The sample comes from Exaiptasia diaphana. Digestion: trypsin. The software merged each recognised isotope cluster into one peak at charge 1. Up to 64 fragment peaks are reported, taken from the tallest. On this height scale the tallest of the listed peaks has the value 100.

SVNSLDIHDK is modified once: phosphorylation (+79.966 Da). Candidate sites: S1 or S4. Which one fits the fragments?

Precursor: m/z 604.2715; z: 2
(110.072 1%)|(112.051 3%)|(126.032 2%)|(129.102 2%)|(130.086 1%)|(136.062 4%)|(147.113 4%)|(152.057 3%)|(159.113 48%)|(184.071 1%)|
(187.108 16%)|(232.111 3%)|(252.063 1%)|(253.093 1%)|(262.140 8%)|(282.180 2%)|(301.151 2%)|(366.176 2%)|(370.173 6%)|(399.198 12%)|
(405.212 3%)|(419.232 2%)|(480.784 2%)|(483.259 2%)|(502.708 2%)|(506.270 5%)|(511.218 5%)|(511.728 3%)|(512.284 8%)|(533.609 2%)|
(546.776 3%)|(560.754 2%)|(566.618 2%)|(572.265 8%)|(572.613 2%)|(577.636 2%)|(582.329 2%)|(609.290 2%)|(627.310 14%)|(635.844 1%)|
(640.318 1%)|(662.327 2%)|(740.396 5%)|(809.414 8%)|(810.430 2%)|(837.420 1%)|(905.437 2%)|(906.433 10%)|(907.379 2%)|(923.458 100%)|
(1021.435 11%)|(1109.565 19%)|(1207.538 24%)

The location is S4: SVNS[+79.9663]LDIHDK. Take b2 at 187.108, y8^2 at 511.218 and y8 at 1021.435: this evidence fits S4 and not S1.

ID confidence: 99%
Explained peaks:
y1: 147.11
y2: 262.14
y3: 399.20
y4: 512.28
y5: 627.31
y6: 740.40
y8: 1021.44
y8^2: 511.22
y9^2: 560.75
b2: 187.11
b3: 301.15
y1-18: 129.10
y1-17: 130.09
y7-98: 809.41
y7-98^2: 405.21
y8-98: 923.46
y8-17^2: 502.71
b4-98: 370.17
b5-98: 483.26
a2: 159.11
precursor: 1207.54
HD internal: 253.09
DIH internal: 366.18
immonium H: 110.07
y8^2+i: 511.73
y7-98+i: 810.43